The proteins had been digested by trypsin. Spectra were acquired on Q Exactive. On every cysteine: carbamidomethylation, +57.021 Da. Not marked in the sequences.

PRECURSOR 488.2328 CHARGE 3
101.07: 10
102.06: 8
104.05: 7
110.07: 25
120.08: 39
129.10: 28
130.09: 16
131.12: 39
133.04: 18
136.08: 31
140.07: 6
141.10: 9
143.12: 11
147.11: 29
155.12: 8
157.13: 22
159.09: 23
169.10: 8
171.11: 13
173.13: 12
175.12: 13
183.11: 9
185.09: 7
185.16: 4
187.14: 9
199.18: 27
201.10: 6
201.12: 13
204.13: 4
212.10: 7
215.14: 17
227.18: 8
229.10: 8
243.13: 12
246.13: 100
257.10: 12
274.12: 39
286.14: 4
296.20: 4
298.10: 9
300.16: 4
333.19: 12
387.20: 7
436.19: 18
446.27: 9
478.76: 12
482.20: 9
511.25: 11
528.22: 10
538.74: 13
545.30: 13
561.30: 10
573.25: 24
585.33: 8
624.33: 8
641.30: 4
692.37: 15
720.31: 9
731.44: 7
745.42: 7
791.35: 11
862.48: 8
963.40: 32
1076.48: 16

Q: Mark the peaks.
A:
| m/z | ion |
|---|---|
| 147.11 | y1 +K |
| 436.19 | y3 +CE |
| 573.25 | y4 +H |
| 720.31 | y5 +F |
| 791.35 | y6 +A |
| 963.40 | y8 +GD |
| 482.20 | y8^2 |
| 1076.48 | y9 +L |
| 538.74 | y9^2 |
| 274.12 | b2 +IC |
| 387.20 | b3 +I |
| 129.10 | y1-18 |
| 130.09 | y1-17 |
| 246.13 | a2 |
| 143.12 | int. LG-28 |
| 171.11 | int. LG |
| 199.18 | int. IL-28 |
| 227.18 | int. IL |
| 286.14 | int. LGD |
| 298.10 | int. HC |
| 102.06 | imm E |
| 110.07 | imm H |
| 120.08 | imm F |
| 133.04 | imm C(cam) |

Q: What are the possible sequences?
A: ICILGDAFHCEK
Posterior probability: 99%

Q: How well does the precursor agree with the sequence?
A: Calculated m/z: 488.2321; error: +1.4 ppm.

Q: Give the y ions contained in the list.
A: y1, y3, y4, y5, y6, y8 and y9.

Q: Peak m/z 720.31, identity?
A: Peak m/z 720.31 -> y5: the last 5 residues (FHCEK), charge 1+.